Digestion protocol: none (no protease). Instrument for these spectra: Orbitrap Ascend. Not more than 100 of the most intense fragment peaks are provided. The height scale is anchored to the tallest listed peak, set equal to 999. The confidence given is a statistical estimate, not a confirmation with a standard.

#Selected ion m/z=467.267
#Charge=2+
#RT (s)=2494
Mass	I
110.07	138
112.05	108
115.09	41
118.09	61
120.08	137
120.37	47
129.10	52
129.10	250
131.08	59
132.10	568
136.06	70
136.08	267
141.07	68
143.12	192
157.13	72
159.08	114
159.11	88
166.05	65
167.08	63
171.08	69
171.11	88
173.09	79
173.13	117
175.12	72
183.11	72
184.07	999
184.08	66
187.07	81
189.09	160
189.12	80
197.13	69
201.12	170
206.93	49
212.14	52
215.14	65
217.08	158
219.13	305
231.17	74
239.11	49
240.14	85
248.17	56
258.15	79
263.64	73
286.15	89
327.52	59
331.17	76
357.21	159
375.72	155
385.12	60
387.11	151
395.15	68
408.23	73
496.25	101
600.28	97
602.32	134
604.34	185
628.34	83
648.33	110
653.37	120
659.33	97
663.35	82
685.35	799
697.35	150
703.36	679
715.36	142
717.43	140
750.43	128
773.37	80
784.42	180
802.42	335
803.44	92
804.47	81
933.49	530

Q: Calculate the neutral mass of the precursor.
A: From (m/z − 1.00728) × 2 we get 932.519 Da.

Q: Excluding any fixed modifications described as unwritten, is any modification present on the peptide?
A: The answer is no.

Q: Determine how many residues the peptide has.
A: The peptide is 9 residues long.

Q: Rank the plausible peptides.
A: KEVSTGTVL
Certainty: very high, 98%

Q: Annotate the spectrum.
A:
132.10	y1
231.17	y2
258.15	b2
357.21	b3
602.32	b6
703.36	b7
240.14	b2-H2O
685.35	b7-H2O
784.42	b8-H2O